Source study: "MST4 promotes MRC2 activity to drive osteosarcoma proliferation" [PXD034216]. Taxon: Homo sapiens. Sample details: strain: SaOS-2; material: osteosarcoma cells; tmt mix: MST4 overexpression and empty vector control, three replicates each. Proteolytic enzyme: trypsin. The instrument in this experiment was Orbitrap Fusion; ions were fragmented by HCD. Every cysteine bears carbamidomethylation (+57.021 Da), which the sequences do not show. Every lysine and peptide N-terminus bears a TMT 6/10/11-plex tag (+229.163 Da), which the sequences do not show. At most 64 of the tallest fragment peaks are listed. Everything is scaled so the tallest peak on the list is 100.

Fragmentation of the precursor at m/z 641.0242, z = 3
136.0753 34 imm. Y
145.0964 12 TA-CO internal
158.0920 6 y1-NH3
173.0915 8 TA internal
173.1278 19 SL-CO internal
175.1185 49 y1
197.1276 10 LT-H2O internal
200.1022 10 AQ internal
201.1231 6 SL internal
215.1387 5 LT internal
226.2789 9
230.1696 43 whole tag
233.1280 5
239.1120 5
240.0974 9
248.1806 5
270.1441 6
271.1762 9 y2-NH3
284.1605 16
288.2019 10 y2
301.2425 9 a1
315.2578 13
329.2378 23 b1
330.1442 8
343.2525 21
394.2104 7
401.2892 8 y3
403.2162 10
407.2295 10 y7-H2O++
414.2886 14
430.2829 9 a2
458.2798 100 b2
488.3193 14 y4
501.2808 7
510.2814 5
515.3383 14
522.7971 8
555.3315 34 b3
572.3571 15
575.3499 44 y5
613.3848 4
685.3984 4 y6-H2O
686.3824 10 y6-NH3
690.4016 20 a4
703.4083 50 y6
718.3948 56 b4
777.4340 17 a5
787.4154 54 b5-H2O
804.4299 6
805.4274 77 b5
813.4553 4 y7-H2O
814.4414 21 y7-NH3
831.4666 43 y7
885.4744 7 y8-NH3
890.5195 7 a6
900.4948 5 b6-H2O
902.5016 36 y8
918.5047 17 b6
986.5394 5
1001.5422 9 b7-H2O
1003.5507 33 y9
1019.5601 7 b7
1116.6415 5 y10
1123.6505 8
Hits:
1. VEPYSLTAQQSSLIR, secure, 99%
Mass error: -0.6 ppm
Share of listed intensity explained: 83%
Backbone bonds with an ion: 14 of 14
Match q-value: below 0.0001
From protein: E3 ubiquitin-protein ligase UHRF1 (UHRF1, Q96T88)
Protein positions: 671-685